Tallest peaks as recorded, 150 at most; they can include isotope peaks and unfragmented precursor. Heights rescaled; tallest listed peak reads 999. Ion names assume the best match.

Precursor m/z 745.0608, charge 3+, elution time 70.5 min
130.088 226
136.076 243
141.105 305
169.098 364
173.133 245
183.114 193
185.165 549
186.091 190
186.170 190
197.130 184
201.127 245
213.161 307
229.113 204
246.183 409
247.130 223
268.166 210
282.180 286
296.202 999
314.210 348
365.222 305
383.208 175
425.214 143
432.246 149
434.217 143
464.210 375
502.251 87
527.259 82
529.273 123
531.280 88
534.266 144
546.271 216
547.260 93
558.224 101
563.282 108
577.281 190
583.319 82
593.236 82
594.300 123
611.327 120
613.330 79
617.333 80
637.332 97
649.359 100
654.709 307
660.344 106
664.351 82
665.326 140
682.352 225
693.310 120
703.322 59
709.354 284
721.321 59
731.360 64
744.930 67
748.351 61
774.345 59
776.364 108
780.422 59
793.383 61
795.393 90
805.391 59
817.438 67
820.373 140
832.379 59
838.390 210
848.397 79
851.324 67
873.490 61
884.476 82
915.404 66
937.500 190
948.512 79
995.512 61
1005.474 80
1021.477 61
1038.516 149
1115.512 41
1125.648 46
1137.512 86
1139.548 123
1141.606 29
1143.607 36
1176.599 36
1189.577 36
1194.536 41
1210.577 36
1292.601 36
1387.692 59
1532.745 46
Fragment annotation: y2 +VK at 246.183, y4 +AD at 432.246, y6 +YN at 709.354, y7 +E at 838.390, y9 +TV at 1038.516, y10 +T at 1139.548, y11 +A at 1210.577, b2 +VL at 213.161, b3 +T at 314.210, y1-NH3 at 130.088, y5-NH3 at 529.273, y7-H2O at 820.373, y9-NH3 at 1021.477, b3-H2O at 296.202, a2 at 185.165, int VPA at 268.166, int PAL at 282.180, Y immonium at 136.076, a2 iso1 at 186.170
Leading candidate: VLTVPALTNNATTVEYNADVK
Match confidence: fairly high, 90%
Monoisotopic mass: 2232.1638 Da
Intensity explained: 38%
Protein match: DUF2505 domain-containing protein (Cgl0396, Q8NTB1)
Position in protein: 82-102
Organism: Corynebacterium glutamicum
Observed mass: 2232.161 Da
Order taken from the database: V1-L2, V4-N10, T13-V14, Y16-N17, A18-D19, V20-K21

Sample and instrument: Sampled organism(s): Corynebacterium glutamicum ATCC 13032. The sample: strain: ATCC 13032; genotype: wild type; material: cells; medium: glucose minimal medium; time: late exponential phase; treatment: regular iron; dose: 36 µM iron. Peptides were produced with trypsin as the protease. Data acquired on TripleTOF 6600.